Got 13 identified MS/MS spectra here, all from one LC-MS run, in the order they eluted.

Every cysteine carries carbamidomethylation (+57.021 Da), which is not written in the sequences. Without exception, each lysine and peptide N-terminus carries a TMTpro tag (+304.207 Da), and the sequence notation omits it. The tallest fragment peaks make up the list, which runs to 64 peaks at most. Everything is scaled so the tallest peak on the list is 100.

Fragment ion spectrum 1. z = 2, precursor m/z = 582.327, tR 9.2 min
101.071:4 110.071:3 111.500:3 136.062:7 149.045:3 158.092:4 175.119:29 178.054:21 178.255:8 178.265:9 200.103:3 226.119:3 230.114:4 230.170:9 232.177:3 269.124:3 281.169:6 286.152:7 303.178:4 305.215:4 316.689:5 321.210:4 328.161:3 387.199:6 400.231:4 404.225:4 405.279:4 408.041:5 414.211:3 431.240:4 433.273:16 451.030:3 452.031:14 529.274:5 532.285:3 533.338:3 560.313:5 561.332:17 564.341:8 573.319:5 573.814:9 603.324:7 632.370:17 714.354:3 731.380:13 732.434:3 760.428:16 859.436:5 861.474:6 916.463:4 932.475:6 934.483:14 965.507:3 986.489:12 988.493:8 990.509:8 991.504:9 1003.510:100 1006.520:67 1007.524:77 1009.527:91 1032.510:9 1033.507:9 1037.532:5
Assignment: QQAQTQR - high, 99%
Fragment ions: Imm-Q (101.071), y(1)-17 (158.092), y(1) (175.119), y(2)-17 (286.152), y(2) (303.178), whole tag (305.215), internal QAQ (328.161), y(3)-17 (387.199), y(3) (404.225), a(1) (405.279), b(1) (433.273), y(4) (532.285), a(2) (533.338), b(2) (561.332), precursor-18^2+ (573.319), precursor-17^2+ (573.814), y(5) (603.324), b(3) (632.370), y(6)-17 (714.354), y(6) (731.380), a(4) (732.434), b(4) (760.428), b(5) (861.474)

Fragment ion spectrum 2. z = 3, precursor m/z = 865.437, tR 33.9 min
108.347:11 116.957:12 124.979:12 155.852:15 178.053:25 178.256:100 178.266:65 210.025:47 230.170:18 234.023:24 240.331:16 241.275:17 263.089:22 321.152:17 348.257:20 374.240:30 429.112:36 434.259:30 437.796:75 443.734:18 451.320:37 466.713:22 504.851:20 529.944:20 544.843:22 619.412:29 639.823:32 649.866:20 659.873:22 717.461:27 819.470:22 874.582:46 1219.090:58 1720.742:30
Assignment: EAENFHEDDDVDVRPAK - fairly high, 90%
Fragment ions: b(1) (434.259), y(5)^2+ (437.796), y(1) (451.320), y(7)^2+ (544.843), y(3) (619.412), y(9)^2+ (659.873), y(5) (874.582), b(12) (1720.742)

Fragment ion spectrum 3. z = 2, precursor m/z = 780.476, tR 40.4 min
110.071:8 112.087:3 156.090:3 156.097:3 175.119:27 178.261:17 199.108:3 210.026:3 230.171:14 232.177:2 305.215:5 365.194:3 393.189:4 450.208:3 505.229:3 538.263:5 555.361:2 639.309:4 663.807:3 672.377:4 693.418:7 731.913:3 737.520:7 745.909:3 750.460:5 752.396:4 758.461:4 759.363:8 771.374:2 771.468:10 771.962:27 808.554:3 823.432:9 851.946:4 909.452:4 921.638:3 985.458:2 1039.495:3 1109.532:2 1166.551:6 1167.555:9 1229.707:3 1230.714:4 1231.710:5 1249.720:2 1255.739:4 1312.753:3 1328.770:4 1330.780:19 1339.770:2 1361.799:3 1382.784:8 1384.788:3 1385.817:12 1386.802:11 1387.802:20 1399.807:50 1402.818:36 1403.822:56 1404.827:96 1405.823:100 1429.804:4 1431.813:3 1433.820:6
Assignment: KALTSFER - high, 99%
Fragment ions: Imm-R-17 (112.087), y(1) (175.119), whole tag (305.215), y(4) (538.263), b(5)^2+ (555.361), y(5) (639.309), b(7)^2+ (693.418), b(1) (737.520), y(6) (752.396), precursor-18^2+ (771.468), precursor-17^2+ (771.962), b(2) (808.554), y(7) (823.432), b(3) (921.638), b(7) (1385.817)

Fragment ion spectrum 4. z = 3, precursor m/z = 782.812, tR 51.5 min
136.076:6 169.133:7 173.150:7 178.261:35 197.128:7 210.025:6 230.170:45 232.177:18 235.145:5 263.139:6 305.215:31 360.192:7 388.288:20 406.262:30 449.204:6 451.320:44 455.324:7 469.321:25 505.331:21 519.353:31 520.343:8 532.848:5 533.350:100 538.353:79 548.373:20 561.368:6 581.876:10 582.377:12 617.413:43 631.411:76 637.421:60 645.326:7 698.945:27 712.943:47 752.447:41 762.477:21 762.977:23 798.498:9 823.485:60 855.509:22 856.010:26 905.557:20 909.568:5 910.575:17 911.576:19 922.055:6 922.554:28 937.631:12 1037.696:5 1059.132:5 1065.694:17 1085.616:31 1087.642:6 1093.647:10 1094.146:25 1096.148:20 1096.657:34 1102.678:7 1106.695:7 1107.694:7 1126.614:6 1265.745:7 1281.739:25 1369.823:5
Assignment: TVKQPVYVADVSK - high, 99%
Fragment ions: Imm-Y (136.076), internal PV-28 (169.133), internal PV (197.128), internal VY-28 (235.145), internal VY (263.139), whole tag (305.215), internal PVY (360.192), b(1) (406.262), internal YVAD (449.204), y(1) (451.320), b(3)^2+ (469.321), b(2) (505.331), y(2)-18 (520.343), b(4)^2+ (533.350), y(2) (538.353), internal KQ (561.368), b(5)^2+ (581.876), b(5)^2+ isotope (582.377), b(6)^2+ (631.411), y(3) (637.421), internal PVYVAD (645.326), b(7)^2+ (712.943), y(4) (752.447), b(8)^2+ (762.477), b(8)^2+ isotope (762.977), y(5) (823.485), b(10)^2+ (855.509), b(10)^2+ isotope (856.010), y(6) (922.554), b(3) (937.631), a(4) (1037.696), b(4) (1065.694), y(7) (1085.616), y(9) (1281.739)

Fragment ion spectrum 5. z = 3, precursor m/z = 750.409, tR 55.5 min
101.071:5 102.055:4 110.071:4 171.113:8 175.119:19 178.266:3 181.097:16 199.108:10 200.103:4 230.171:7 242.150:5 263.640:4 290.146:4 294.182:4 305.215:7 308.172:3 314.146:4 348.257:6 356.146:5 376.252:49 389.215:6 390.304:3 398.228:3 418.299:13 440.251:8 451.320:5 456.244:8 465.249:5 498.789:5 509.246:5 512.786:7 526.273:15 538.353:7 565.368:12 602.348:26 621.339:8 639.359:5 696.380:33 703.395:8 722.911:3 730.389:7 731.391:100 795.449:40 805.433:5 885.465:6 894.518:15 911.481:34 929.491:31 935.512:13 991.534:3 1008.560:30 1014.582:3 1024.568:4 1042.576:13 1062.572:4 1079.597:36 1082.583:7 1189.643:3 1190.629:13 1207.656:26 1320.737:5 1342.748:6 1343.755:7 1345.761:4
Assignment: APEEPTIQANVVGIHVDR - fairly high, 90%
Fragment ions: Imm-Q (101.071), Imm-E (102.055), Imm-H (110.071), internal GI (171.113), y(1) (175.119), internal PT-18 (181.097), internal PT (199.108), internal QA (200.103), internal IQ (242.150), y(4)^2+ (263.640), y(2) (290.146), whole tag (305.215), internal GIH (308.172), internal QAN (314.146), a(1) (348.257), internal PEE (356.146), b(1) (376.252), y(3) (389.215), y(7)^2+ (398.228), internal PTIQ (440.251), internal IHVD (465.249), y(4)-17 (509.246), y(4) (526.273), b(3) (602.348), y(5) (639.359), y(6) (696.380), a(4) (703.395), b(4) (731.391), y(7) (795.449), y(8) (894.518), b(6)-18 (911.481), b(6) (929.491), y(9)-17 (991.534), y(9) (1008.560), a(7) (1014.582), b(7)-18 (1024.568), b(7) (1042.576), y(10)-17 (1062.572), y(10) (1079.597), y(11)-18 (1189.643), y(11)-17 (1190.629), y(11) (1207.656), y(12) (1320.737)

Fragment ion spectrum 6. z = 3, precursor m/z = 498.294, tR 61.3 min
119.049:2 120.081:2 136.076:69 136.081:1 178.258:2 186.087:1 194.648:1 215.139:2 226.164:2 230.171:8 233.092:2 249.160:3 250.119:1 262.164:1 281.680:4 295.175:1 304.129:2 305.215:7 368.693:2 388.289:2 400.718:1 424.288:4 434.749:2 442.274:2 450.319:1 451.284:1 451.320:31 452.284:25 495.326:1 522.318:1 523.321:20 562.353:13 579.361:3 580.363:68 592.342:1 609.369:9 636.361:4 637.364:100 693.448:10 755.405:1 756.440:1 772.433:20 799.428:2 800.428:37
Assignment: FANYIEK - high, 99%
Fragment ions: Imm-F (120.081), Imm-Y (136.076), internal AN (186.087), y(1)^2+ (226.164), y(2)-18^2+ (281.680), whole tag (305.215), a(1) (424.288), y(1) (451.320), b(1) (452.284), a(2) (495.326), b(2) (523.321), y(2)-18 (562.353), y(2) (580.363), a(3) (609.369), b(3) (637.364), y(3) (693.448), a(4) (772.433), b(4) (800.428)

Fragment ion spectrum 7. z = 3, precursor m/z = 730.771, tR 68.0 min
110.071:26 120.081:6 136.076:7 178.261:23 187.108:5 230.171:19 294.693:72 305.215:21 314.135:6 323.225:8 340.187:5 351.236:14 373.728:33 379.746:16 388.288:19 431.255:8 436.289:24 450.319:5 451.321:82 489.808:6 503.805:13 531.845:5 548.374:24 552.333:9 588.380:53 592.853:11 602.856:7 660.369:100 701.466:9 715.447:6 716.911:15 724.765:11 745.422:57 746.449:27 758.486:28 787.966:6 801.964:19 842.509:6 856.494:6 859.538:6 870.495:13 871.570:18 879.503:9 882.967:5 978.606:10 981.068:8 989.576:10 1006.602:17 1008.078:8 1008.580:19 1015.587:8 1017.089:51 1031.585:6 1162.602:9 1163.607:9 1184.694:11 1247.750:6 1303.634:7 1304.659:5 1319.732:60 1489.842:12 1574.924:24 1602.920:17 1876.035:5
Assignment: ARVDLFPTDIGLHK - high, 99%
Fragment ions: Imm-H (110.071), Imm-F (120.081), y(2)^2+ (294.693), whole tag (305.215), internal PTD (314.135), y(3)^2+ (351.236), b(4)^2+ (373.728), y(4)^2+ (379.746), y(5)^2+ (436.289), y(1) (451.321), b(6)^2+ (503.805), b(7)^2+ (552.333), y(2) (588.380), y(8)^2+ (592.853), b(8)^2+ (602.856), b(9)^2+ (660.369), y(3) (701.466), b(10)^2+ (716.911), precursor-18^3+ (724.765), b(11)^2+ (745.422), b(4) (746.449), y(4) (758.486), b(12)^2+ (801.964), b(5)-17 (842.509), b(5) (859.538), b(13)^2+ (870.495), y(5) (871.570), a(6) (978.606), b(6)-17 (989.576), b(6) (1006.602), y(8) (1184.694), b(9) (1319.732), b(11) (1489.842), a(12) (1574.924), b(12) (1602.920)

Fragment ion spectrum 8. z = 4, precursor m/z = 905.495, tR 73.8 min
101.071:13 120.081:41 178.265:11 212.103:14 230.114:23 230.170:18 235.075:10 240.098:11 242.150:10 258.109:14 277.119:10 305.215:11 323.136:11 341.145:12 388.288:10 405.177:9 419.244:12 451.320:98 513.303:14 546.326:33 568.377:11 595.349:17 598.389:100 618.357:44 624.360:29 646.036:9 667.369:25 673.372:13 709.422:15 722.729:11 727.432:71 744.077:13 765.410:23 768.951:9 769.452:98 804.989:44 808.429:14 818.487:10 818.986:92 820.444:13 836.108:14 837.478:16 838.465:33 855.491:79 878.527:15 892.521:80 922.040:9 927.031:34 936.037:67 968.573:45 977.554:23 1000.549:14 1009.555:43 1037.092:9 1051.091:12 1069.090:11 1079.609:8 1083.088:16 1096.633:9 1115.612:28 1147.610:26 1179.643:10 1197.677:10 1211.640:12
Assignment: KRIEGGSSNVFSM(ox)FEQTQIQEFK - high, 99%
Fragment ions: Imm-Q (101.071), Imm-F (120.081), internal QT-18 (212.103), internal QT (230.114), internal SM(ox) (235.075), internal EQ-18 (240.098), internal QI (242.150), internal EQ (258.109), internal FE (277.119), whole tag (305.215), internal FEQ (405.177), y(4)-18^2+ (419.244), y(1) (451.320), b(9)^3+ (513.303), b(10)^3+ (546.326), b(4)^2+ (568.377), b(11)^3+ (595.349), y(2) (598.389), b(12)^3+ (624.360), b(13)^3+ (673.372), y(3)-18 (709.422), y(3) (727.432), b(15)^3+ (765.410), b(9)^2+ (769.452), b(10)^2+ (818.986), y(4)-18 (837.478), y(4)-17 (838.465), y(4) (855.491), b(11)^2+ (892.521), b(12)-18^2+ (927.031), b(12)^2+ (936.037), y(5) (968.573), b(13)-18^2+ (1000.549), b(13)^2+ (1009.555), y(6)-17 (1079.609), b(14)^2+ (1083.088), y(6) (1096.633), b(15)^2+ (1147.610), y(7) (1197.677), b(16)^2+ (1211.640)

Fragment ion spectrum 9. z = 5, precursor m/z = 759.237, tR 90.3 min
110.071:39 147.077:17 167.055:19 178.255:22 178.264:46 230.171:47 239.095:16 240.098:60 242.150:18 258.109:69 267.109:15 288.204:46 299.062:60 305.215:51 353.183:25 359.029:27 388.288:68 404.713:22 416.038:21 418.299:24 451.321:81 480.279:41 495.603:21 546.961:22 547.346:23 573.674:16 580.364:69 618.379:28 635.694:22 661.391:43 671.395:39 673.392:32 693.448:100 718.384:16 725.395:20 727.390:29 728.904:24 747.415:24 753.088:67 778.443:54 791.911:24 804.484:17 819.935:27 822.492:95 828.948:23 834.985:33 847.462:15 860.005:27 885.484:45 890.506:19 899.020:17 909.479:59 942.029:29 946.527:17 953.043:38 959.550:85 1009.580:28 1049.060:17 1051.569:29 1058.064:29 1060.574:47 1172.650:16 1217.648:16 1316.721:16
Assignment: IENM(ox)EDKATLILQIVDKPSPPQDIR - high, 99%
Fragment ions: y(2) (288.204), whole tag (305.215), b(1) (418.299), b(2) (547.346), b(3) (661.391), y(9)^2+ (671.395), y(6) (725.395), y(10)^2+ (728.904), y(11)^2+ (778.443), b(9)-18^2+ (819.935), b(9)^2+ (828.948), y(12)^2+ (834.985), b(10)^2+ (885.484), y(13)-17^2+ (890.506), y(13)^2+ (899.020), y(8) (909.479), b(11)^2+ (942.029)

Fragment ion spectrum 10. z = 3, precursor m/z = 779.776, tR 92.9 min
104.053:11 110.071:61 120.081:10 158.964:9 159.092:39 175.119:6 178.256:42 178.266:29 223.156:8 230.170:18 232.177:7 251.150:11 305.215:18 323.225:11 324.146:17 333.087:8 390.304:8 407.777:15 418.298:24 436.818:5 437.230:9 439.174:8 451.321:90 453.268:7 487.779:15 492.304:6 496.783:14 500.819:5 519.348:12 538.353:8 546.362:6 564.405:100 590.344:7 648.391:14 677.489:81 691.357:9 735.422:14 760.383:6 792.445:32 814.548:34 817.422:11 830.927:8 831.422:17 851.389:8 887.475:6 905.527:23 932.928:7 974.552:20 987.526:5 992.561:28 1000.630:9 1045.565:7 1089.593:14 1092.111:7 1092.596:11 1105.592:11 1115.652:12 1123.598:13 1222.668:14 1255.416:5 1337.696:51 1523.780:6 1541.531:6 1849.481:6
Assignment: LTESGLSMVDWHLIK - high, 99%
Fragment ions: Imm-M (104.053), Imm-H (110.071), Imm-W (159.092), internal HL-28 (223.156), internal HL (251.150), whole tag (305.215), internal WH (324.146), a(1) (390.304), y(4)^2+ (407.777), b(1) (418.298), internal WHL (437.230), internal DWH (439.174), y(1) (451.321), y(5)-17^2+ (492.304), y(5)^2+ (500.819), b(2) (519.348), y(2) (564.405), b(3) (648.391), y(3) (677.489), b(4) (735.422), b(5) (792.445), y(4) (814.548), b(12)^2+ (830.927), b(6) (905.527), b(7)-18 (974.552), b(7) (992.561), y(5) (1000.630), b(8)-18 (1105.592), y(6) (1115.652), b(8) (1123.598), b(9) (1222.668), b(10) (1337.696), b(11) (1523.780)

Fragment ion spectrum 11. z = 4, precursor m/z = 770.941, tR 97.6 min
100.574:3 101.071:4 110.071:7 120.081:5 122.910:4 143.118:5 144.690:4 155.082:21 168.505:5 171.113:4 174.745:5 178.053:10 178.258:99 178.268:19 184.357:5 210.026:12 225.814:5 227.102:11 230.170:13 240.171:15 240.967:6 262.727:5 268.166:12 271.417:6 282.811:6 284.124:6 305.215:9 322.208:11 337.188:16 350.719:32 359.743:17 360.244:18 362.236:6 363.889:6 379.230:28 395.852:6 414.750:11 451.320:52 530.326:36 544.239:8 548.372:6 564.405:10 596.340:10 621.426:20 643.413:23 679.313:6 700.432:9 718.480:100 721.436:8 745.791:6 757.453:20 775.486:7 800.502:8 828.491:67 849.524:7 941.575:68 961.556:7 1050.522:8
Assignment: GPAIGGALPGISIQGPEGNLQMPGIK - fairly high, 90%
Fragment ions: Imm-Q (101.071), internal IG-28 (143.118), internal PG (155.082), internal IG (171.113), internal PE (227.102), internal LPG (268.166), internal GPE (284.124), whole tag (305.215), y(4)^2+ (359.743), b(1) (362.236), y(1) (451.320), b(3) (530.326), y(2) (564.405), internal PGISIQ (596.340), y(3) (621.426), b(4) (643.413), b(5) (700.432), y(4) (718.480), b(6) (757.453), a(7) (800.502), b(7) (828.491), y(5) (849.524), b(8) (941.575)

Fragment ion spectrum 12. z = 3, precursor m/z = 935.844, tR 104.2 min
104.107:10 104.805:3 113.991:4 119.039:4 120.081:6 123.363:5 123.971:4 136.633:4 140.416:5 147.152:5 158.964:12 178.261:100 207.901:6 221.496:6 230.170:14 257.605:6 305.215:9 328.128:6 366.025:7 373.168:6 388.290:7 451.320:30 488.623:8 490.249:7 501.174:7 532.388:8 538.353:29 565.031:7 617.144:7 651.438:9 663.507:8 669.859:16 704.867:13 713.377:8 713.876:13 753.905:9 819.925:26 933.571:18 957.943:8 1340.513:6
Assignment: RLEDFLMESVNFSPANLSK - fairly high, 90%
Fragment ions: Imm-F (120.081), whole tag (305.215), y(1) (451.320), y(2) (538.353), y(3) (651.438), b(8)^2+ (669.859), b(9)-17^2+ (704.867), b(9)^2+ (713.377), b(9)^2+ isotope (713.876), b(10)-18^2+ (753.905), b(11)^2+ (819.925), y(6) (933.571)

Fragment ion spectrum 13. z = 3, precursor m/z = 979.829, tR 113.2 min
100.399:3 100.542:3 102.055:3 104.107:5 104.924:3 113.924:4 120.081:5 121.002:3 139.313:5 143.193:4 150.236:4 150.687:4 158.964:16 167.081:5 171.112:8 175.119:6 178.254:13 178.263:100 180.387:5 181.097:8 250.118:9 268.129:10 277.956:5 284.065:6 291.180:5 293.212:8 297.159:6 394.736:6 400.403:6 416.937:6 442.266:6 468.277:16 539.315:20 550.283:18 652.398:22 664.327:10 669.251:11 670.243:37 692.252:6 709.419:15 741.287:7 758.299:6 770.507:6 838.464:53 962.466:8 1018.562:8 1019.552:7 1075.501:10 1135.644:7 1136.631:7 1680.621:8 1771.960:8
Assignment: YAIGEPTVPSTLAEEFTYNPFMR - fairly high, 90%
Fragment ions: Imm-E (102.055), Imm-F (120.081), y(1) (175.119), b(1) (468.277), b(2) (539.315), y(4) (550.283), b(3) (652.398), y(5) (664.327), b(4) (709.419), b(5) (838.464), b(7)-18 (1018.562), y(8) (1075.501), b(8) (1135.644)

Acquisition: In terms of species, the sample is from Mus musculus. Recorded for this sample: material: heart. Enzyme: trypsin. The instrument was Orbitrap Fusion Lumos, and the fragmentation method was HCD.